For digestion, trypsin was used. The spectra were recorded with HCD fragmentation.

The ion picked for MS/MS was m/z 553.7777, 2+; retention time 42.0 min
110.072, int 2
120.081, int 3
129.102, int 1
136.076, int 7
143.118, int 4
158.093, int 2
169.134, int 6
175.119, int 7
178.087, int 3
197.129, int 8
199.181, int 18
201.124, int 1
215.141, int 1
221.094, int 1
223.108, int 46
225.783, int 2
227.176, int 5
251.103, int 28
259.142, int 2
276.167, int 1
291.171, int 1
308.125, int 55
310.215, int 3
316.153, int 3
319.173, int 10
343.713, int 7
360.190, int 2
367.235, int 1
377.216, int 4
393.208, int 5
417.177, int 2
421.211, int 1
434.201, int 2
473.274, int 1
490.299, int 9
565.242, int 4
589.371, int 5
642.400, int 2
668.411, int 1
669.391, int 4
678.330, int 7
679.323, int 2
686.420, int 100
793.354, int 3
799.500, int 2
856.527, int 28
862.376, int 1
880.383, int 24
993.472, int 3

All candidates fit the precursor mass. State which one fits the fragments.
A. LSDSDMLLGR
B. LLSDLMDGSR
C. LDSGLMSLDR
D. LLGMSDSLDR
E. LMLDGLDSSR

B

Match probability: 99%
Peak annotations: 158.093 = y1-NH3, 175.119 = y1, 199.181 = a2, 227.176 = b2, 316.153 = internal-LSD, 319.173 = y3, 417.177 = y4-NH3, 434.201 = y4, 565.242 = y5, 678.330 = y6, 793.354 = y7, 862.376 = y8-H2O, 880.383 = y8, 993.472 = y9
Probably co-isolated: SYGLPVITTR (2+), giving 251.103 = b2, 276.167 = y2, 308.125 = b3, 377.216 = y3, 421.211 = b4, 490.299 = y4, 589.371 = y5, 686.420 = y6, 856.527 = y8